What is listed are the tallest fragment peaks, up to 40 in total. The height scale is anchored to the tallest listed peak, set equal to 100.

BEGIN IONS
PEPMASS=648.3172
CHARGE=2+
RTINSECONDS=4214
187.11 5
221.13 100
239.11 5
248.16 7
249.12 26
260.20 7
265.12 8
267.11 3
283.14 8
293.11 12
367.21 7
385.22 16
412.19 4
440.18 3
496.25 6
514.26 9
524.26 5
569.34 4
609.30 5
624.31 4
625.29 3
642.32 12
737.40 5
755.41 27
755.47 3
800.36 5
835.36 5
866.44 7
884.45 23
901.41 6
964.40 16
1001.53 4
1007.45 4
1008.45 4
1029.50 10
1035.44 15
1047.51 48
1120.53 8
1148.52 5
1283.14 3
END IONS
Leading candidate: TFYELQEHTK
Estimated probability: 99%
Mods: none; Formula: C59H86N14O19; Explained intensity: 77%; Bonds covered: 7 of 9; Protein: IscU protein (iscU, Q8KB04); Residues: 168-177; Precursor neutral mass: 1294.620 Da; Order not fixed by the main ion series: T1-F2, T9-K10
Fragment annotation:
221.13	a2+
1047.51	y8+
755.41	y6+
249.12	b2+
884.45	y7+
385.22	y3+
293.11	internal-YE
642.32	y5+
1029.50	y8-H2O+
514.26	y4+
265.12	internal-YE-CO
367.21	y3-H2O+
248.16	y2+
866.44	y7-H2O+
496.25	y4-H2O+
239.11	internal-HT
737.40	y6-H2O+
524.26	y8++
624.31	y5-H2O+
412.19	b3+
267.11	internal-EH
625.29	y5-NH3+
440.18	internal-FYE

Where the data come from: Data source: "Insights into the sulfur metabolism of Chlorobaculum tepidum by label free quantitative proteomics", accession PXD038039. Biological source: Chlorobaculum tepidum TLS. The peptides come from proteins digested with trypsin. Fragmentation: HCD.